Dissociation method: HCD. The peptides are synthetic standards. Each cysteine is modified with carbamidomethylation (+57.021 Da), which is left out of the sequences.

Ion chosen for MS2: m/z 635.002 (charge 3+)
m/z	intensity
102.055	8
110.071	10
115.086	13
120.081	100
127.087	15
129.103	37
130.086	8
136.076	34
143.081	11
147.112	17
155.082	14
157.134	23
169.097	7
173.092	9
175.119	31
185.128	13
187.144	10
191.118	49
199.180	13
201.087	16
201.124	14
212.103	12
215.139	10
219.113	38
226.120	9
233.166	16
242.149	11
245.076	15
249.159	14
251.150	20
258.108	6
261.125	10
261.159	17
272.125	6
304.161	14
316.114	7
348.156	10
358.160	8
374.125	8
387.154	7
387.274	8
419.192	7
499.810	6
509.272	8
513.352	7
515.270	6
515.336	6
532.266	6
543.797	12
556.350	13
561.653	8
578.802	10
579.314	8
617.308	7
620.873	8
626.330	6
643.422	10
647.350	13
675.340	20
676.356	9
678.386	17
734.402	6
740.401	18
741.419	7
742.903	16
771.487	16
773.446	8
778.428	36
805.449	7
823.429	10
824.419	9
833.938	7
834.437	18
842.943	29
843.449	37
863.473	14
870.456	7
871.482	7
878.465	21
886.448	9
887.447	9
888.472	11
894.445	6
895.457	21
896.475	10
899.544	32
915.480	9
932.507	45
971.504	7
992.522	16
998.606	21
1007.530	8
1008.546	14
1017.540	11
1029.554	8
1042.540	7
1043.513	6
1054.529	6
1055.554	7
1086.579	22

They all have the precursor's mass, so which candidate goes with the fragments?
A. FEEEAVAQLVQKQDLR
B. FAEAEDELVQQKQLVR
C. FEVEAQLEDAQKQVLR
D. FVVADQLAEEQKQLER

FAEAEDELVQQKQLVR, listed as B.

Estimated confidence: very strong
What each peak is:
E immonium: 102.055
F immonium: 120.081
y1: 175.119
a2: 191.118
b2: 219.113
AEA internal: 272.125
AED internal: 316.114
b3: 348.156
DEL internal: 358.160
y3: 387.274
b4: 419.192
y8++: 499.810
y4: 515.336
y9++: 556.350
y10++: 620.873
y5: 643.422
y11++: 678.386
y12-NH3++: 734.402
y12++: 742.903
y6: 771.487
y13++: 778.428
y14-H2O++: 833.938
y14-NH3++: 834.437
y14++: 842.943
y14++ isotope: 843.449
y15++: 878.465
y7: 899.544
y8: 998.606